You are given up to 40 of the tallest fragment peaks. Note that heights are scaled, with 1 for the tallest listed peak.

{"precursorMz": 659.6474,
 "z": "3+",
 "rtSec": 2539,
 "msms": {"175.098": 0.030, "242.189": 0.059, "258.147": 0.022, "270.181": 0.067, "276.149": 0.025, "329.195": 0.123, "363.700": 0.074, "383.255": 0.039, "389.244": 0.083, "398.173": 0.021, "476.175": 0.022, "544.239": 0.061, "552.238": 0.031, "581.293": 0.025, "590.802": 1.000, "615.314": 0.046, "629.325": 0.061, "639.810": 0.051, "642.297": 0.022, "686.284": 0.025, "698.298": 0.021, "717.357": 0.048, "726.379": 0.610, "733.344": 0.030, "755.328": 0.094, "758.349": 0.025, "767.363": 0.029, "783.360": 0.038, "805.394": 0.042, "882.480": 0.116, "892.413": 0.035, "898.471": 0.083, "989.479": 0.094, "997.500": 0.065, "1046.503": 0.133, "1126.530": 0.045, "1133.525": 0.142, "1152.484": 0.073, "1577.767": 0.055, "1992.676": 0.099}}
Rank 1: (cam)-GDKGEPGGPGADGVPGKDGPR
Match confidence: tentative, 55%
Alternatives: GD(cam)KGEPGGPGADGVPGKDGPR [doubtful, 5%]; GDK(cam)GEPGGPGADGVPGKDGPR [doubtful, 5%]; anything else [doubtful, 35%]
The fragments leave the site open.
Ions assigned (best match): y3+ (329.20); y7++ (363.70); b4-NH3+ (398.17); b5+ (544.24); y6+ (629.33); b7+ (698.30); y16++ (717.36); y7+ (726.38); b8+ (755.33); b17-H2O++ (758.35); b17++ (767.36); y9+ (882.48); y10+ (997.50); b13+ (1152.48)

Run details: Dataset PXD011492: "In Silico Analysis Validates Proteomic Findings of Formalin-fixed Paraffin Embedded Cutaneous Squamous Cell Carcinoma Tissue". Species sampled: Homo sapiens. The study profiles the proteome of cutaneous squamous cell carcinoma against normal skin using formalin-fixed paraffin-embedded, laser-capture microdissected tissue. Tumor and matched normal skin from the same patients were analysed by label-free LC-MS/MS, and the altered proteins were checked against public protein and gene expression databases. Sample conditions: material: skin tissue, formalin-fixed paraffin-embedded, laser-capture microdissected; clinical group: normal skin. Enzyme: trypsin. Data were collected on LTQ Orbitrap.